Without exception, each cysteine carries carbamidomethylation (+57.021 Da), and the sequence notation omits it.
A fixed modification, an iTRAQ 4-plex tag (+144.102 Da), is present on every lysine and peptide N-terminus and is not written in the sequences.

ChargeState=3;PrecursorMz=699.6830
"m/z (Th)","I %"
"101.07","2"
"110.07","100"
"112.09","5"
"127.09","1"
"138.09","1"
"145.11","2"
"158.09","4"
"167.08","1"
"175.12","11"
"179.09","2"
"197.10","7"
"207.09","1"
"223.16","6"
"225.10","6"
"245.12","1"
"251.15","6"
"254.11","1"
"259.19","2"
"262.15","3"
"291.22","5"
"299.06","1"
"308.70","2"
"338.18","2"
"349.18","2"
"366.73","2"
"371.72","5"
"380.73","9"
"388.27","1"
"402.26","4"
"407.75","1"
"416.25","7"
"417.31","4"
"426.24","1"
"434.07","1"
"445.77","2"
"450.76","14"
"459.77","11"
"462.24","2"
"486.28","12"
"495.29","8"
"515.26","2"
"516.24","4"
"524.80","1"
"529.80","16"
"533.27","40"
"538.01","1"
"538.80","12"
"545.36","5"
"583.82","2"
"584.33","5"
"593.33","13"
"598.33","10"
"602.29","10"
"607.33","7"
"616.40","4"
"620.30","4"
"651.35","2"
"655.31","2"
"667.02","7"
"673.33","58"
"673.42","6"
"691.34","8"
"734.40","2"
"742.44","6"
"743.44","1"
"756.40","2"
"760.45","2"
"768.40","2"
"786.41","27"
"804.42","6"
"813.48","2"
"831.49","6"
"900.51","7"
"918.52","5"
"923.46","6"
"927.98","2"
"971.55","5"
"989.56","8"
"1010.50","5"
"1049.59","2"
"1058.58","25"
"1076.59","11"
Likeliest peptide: KQAGSASASHLAS[Phospho]PSSSR
Estimated probability: 0.99
Could also be: none in contention
Mass error: +0.8 ppm
Matched intensity: 87%
Cleavages seen: 14 of 17
From protein: ORC ubiquitin ligase 1 (Obi1, Q8K2Y0)
Protein positions: 300-317
Taxon: Mus musculus
Peak assignments:
| m/z | ion |
|---|---|
| 175.12 | y1 |
| 262.15 | y2 |
| 349.18 | y3 |
| 533.27 | y5 |
| 417.31 | b1 |
| 545.36 | b2 |
| 616.40 | b3 |
| 308.70 | b3++ |
| 673.42 | b4 |
| 760.45 | b5 |
| 380.73 | b5++ |
| 831.49 | b6 |
| 416.25 | b6++ |
| 918.52 | b7 |
| 459.77 | b7++ |
| 989.56 | b8 |
| 495.29 | b8++ |
| 1076.59 | b9 |
| 538.80 | b9++ |
| 607.33 | b10++ |
| 158.09 | y1-NH3 |
| 245.12 | y2-NH3 |
| 515.26 | y5-H2O |
| 516.24 | y5-NH3 |
| 602.29 | y6-H3PO4 |
| 673.33 | y7-H3PO4 |
| 786.41 | y8-H3PO4 |
| 923.46 | y9-H3PO4 |
| 462.24 | y9-H3PO4++ |
| 1010.50 | y10-H3PO4 |
| 742.44 | b5-H2O |
| 743.44 | b5-NH3 |
| 371.72 | b5-H2O++ |
| 813.48 | b6-H2O |
| 900.51 | b7-H2O |
| 450.76 | b7-H2O++ |
| 971.55 | b8-H2O |
| 486.28 | b8-H2O++ |
| 1058.58 | b9-H2O |
| 529.80 | b9-H2O++ |
| 598.33 | b10-H2O++ |
| 667.02 | parent-H3PO4+++ |
| 197.10 | int(SH-CO) |
| 207.09 | int(SH-H2O) |
| 223.16 | int(HL-CO) |
| 225.10 | int(SH) |
| 251.15 | int(HL) |
| 338.18 | int(SHL) |
| 101.07 | immonium Q |
| 110.07 | immonium H |
| 112.09 | immonium R-NH3 |
| 145.11 | tag ion |

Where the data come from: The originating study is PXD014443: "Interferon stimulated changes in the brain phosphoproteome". The sample was obtained from Mus musculus. Recorded for this sample: material: primary astrocytes; extract: singly phosphorylated peptides; fraction: 2. Digestion: trypsin. Run on Q Exactive.